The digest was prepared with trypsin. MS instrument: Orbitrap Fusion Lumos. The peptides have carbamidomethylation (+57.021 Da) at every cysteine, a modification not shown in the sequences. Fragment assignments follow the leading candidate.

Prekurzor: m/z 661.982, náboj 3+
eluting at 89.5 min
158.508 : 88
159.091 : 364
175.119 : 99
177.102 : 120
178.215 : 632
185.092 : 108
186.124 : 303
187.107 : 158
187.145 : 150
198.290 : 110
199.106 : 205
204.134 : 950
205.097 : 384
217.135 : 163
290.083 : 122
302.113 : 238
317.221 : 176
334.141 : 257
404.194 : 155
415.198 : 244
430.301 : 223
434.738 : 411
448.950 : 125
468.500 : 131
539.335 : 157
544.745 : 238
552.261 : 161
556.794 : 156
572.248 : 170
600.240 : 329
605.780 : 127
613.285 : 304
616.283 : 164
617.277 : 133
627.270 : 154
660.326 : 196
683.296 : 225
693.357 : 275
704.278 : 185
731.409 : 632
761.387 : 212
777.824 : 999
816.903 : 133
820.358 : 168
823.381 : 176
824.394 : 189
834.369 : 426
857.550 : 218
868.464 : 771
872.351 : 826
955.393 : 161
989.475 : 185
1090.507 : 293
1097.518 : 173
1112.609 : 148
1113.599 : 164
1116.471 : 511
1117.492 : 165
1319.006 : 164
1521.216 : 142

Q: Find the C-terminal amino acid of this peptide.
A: Lysine, i.e. K.

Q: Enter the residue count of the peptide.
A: The peptide has 17 residues.

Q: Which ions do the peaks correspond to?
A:
| m/z | ion |
|---|---|
| 204.134 | y2 |
| 317.221 | y3 |
| 430.301 | y4 |
| 731.409 | y6 |
| 868.464 | y7 |
| 434.738 | y7++ |
| 556.794 | y9++ |
| 761.387 | y13++ |
| 205.097 | b2 |
| 334.141 | b3 |
| 600.240 | b5 |
| 872.351 | b8 |
| 1116.471 | b10 |
| 627.270 | b11++ |
| 777.824 | b13++ |
| 834.369 | b14++ |
| 186.124 | y2-H2O |
| 187.107 | y2-NH3 |
| 816.903 | y14-H2O++ |
| 177.102 | a2 |
| 572.248 | a5 |
| 302.113 | internal-WD |
| 415.198 | internal-WDL |
| 683.296 | internal-PFHWD |
| 159.091 | immonium W |

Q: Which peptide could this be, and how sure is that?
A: FGEEHSANPFHWDLIGK
Confidence: very high, 99%